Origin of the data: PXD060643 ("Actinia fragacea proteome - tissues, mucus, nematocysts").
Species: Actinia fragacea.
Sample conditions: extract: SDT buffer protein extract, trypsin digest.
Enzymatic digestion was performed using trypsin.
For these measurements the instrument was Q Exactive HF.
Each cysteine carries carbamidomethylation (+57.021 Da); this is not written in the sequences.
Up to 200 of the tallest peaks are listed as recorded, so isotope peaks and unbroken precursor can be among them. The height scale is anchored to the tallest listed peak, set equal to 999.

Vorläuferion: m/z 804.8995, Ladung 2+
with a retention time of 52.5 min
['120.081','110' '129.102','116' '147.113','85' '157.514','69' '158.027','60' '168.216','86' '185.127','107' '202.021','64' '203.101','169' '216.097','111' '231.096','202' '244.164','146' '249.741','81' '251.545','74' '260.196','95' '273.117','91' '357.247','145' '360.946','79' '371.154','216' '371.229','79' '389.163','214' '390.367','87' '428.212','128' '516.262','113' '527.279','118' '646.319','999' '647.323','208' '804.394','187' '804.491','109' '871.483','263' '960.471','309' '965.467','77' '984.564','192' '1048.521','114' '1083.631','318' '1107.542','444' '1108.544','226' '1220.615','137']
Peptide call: TEGTIFSQVPCEIK
Conf.: 99%
Molecular formula: C70H113N17O24S
Mass error: -1.3 ppm
Explained intensity: 58%
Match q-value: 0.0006
Measured neutral mass: 1607.784 Da
Order taken from the database: T1-E2, G3-T4, S7-V9, P10-E12
What each peak is: y5 (646.319) | y9 (1107.542) | y8 (960.471) | y9 M+1 (1108.544) | b4-H2O (371.154) | b4 (389.163) | y5 M+1 (647.323) | b2 (231.096) | a2 (203.101) | y10 (1220.615) | y1-H2O (129.102) | internal SQ (216.097) | imm. F (120.081) | y2 (260.196) | y1 (147.113) | y3-H2O (371.229)